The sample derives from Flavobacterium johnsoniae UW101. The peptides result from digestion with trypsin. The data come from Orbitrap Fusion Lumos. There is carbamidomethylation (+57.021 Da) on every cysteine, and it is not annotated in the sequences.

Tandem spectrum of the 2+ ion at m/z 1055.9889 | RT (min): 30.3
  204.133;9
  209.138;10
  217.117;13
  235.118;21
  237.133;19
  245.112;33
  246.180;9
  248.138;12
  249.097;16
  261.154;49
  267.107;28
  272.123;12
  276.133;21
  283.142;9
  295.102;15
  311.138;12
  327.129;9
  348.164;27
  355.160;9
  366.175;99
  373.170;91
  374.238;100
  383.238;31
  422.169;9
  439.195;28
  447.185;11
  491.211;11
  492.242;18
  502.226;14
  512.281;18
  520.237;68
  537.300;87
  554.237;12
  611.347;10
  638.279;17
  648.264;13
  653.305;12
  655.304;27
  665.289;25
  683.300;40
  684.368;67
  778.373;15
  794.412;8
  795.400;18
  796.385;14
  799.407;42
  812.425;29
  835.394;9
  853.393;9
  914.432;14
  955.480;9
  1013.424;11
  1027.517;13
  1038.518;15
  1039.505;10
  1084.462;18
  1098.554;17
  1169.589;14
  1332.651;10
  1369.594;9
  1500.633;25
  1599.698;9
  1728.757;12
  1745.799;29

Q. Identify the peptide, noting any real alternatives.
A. VEHPDNSYAALDGMVEHVK - 99%

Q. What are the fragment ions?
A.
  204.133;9 [?]
  209.138;10 [?]
  217.117;13 [?]
  235.118;21 [?]
  237.133;19 [?]
  245.112;33 [?]
  246.180;9 [y2]
  248.138;12 [?]
  249.097;16 [?]
  261.154;49 [?]
  267.107;28 [?]
  272.123;12 [?]
  276.133;21 [?]
  283.142;9 [?]
  295.102;15 [?]
  311.138;12 [?]
  327.129;9 [int(PDN)]
  348.164;27 [b3-18]
  355.160;9 [?]
  366.175;99 [b3]
  373.170;91 [?]
  374.238;100 [?]
  383.238;31 [y3]
  422.169;9 [?]
  439.195;28 [?]
  447.185;11 [?]
  491.211;11 [?]
  492.242;18 [?]
  502.226;14 [?]
  512.281;18 [y4]
  520.237;68 [?]
  537.300;87 [?]
  554.237;12 [?]
  611.347;10 [y5]
  638.279;17 [?]
  648.264;13 [?]
  653.305;12 [?]
  655.304;27 [?]
  665.289;25 [?]
  683.300;40 [?]
  684.368;67 [?]
  778.373;15 [?]
  794.412;8 [?]
  795.400;18 [?]
  796.385;14 [?]
  799.407;42 [y7]
  812.425;29 [?]
  835.394;9 [?]
  853.393;9 [?]
  914.432;14 [y8]
  955.480;9 [?]
  1013.424;11 [b9]
  1027.517;13 [y9]
  1038.518;15 [?]
  1039.505;10 [?]
  1084.462;18 [b10]
  1098.554;17 [y10]
  1169.589;14 [y11]
  1332.651;10 [y12]
  1369.594;9 [b13]
  1500.633;25 [b14]
  1599.698;9 [b15]
  1728.757;12 [?]
  1745.799;29 [y16]

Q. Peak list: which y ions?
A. y2, y3, y4, y5, y7, y8, y9, y10, y11, y12 and y16.

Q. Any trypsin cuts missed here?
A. No site was missed.

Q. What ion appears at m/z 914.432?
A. The ion y8 accounts for m/z 914.432: the last 8 residues (DGMVEHVK), charge 1+.

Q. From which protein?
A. Serine--tRNA ligase (Fjoh_0847, A5FLP7), residues 291 to 309.